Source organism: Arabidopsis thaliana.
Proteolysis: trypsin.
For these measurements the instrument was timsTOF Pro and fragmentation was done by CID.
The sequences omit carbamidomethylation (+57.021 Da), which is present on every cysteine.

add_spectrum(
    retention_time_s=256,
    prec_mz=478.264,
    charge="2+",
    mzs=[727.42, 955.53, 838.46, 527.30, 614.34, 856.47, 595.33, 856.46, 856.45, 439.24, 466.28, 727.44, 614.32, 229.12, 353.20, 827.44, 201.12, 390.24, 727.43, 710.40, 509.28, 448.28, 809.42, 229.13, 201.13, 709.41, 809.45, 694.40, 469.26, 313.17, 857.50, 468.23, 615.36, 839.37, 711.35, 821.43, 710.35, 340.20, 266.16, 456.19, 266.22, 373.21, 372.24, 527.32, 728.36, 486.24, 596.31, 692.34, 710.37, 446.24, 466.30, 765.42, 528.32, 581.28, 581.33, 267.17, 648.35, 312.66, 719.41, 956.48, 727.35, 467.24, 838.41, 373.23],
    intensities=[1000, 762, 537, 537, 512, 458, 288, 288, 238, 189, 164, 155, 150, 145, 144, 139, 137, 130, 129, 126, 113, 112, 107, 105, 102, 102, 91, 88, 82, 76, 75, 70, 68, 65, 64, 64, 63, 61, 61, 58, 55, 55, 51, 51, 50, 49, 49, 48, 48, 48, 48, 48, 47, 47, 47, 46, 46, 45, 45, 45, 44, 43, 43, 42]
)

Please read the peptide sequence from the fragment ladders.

The 2+ precursor at m/z 478.264 corresponds to a neutral mass of 954.513 Da.

y ions in order from the C-terminus, measured from water plus a proton (19.018):
y? 390.24: +371.22 = residues left unassigned
y? 527.30: +137.06 = H
y? 614.32: +87.02 = S
y? 727.42: +113.10 = L/I
y? 856.45: +129.03 = E
Delta (MH+ - last y): 99.07 = V

Take a proton (1.007) as the start and read the b series from the N-terminus:
b2 229.12: +228.11 = a mass that would fit D + L/I, or E + V, or M + P
b? 694.40: +465.28 = residues left unassigned
b? 809.42: +115.02 = D
Delta (MH+ - H2O - last b): 128.09 = K

Given the precursor mass, the b ion at 694.40 and the y ion at 390.24 break bonds that are 128.11 apart: K

Peptide matched to the spectrum: VELSHKDK, computed mass 954.513 Da. Caveat: nothing in these steps tells L from I.

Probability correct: 99%
Ion assignments: a2 at 201.12 | b2 at 229.12 | internal SHK at 353.20 | y3-NH3 at 373.21 | y3 at 390.24 | internal LSHK at 466.28 | prec-H2O++ at 469.26 | y4-H2O at 509.28 | y4 at 527.30 | y5-H2O at 596.31 | y5 at 614.32 | b6 at 694.40 | y6-H2O at 709.41 | y6-NH3 at 710.40 | y6 at 727.42 | b7 at 809.42 | y7-H2O at 838.46 | y7 at 856.45 | prec at 955.53